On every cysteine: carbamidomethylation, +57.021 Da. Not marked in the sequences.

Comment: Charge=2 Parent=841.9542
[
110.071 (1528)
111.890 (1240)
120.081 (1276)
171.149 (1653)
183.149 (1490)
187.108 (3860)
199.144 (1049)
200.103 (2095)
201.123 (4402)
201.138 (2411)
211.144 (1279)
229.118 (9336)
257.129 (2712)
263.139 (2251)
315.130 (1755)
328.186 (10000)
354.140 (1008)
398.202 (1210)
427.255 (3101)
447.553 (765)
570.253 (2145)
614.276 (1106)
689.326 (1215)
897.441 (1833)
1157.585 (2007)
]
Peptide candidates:
- DLVVVPISFVSEHIE | fairly confident
Modified residues: none; Molecular formula: C78H123N17O24; Calculated monoisotopic mass: 1681.8927 Da; Explained intensity: 71%; Bonds covered: 6 of 14; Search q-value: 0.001; Species: Synechococcus elongatus; Cleavage: one end was not made by the enzyme
Annotation:
  328.186 b3
  229.118 b2
  201.123 a2
  187.108 int(VS)
  427.255 b4
  1157.585 y10
  171.149 int(VV-CO)
  110.071 H immonium
  183.149 int(PI-CO)
  211.144 int(PI)
  120.081 F immonium
  398.202 y3
  614.276 y5
  199.144 int(VV)
  354.140 int(SEH)

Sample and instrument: In terms of species, the sample is from Synechococcus elongatus PCC 7942 = FACHB-805. Sample conditions: strain: PCC 7942; material: isolated thylakoid membranes; genotype: wild type; medium: BG11; treatment: growth light (40 µmol photons m-2 s-1); time: 14 days. Digested with trypsin. Data were collected on Q Exactive.